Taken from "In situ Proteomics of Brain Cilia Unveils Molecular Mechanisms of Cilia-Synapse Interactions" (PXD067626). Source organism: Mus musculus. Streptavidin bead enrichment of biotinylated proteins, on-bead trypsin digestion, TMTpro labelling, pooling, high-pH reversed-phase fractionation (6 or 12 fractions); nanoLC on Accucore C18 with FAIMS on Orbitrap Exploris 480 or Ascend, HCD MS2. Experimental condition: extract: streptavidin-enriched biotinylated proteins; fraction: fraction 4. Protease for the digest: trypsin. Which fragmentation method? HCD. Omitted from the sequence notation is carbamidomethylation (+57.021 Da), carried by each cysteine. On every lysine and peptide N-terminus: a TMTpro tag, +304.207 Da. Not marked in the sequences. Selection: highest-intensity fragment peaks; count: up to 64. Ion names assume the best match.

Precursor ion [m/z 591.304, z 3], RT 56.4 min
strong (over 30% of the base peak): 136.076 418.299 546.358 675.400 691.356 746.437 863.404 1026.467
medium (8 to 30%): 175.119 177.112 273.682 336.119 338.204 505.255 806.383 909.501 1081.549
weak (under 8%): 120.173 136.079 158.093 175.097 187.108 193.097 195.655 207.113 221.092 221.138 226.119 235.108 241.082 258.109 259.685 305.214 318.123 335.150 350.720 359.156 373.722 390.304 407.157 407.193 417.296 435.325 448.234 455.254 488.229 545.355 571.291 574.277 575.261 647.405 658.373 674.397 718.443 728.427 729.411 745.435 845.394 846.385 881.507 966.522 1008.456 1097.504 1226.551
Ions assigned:
175.12	y1 +R
335.15	y2 +C
448.23	y3 +L
505.26	y4 +G
691.36	y6 +VS
806.38	y7 +D
863.40	y8 +G
1026.47	y9 +Y
1097.50	y10 +A
1226.55	y11 +E
418.30	b1 +I
546.36	b2 +Q
675.40	b3 +E
746.44	b4 +A
909.50	b5 +Y
966.52	b6 +G
1081.55	b7 +D
158.09	y1-NH3
318.12	y2-NH3
488.23	y4-NH3
574.28	y5-H2O
575.26	y5-NH3
845.39	y8-H2O
846.39	y8-NH3
1008.46	y9-H2O
658.37	b3-NH3
728.43	b4-H2O
729.41	b4-NH3
390.30	a1
647.41	a3
718.44	a4
881.51	a5
187.11	internal VS
193.10	internal YG-CO
207.11	internal AY-CO
221.09	internal YG
235.11	internal AY
258.11	internal QE
336.12	internal YGD
359.16	internal GDVS
407.16	internal AYGD
136.08	imm Y
305.21	tag ion
First choice: IQEAYGDVSGLCR
Probability correct: 99%
Elemental formula: C69[13C]7H123N19[15N]2O25S; Matched intensity: 87%; Source protein: Calcium-transporting ATPase (Atp2b3, Q0VF55); Location: 49-61; Organism: Mus musculus; Measured neutral mass: 1770.890 Da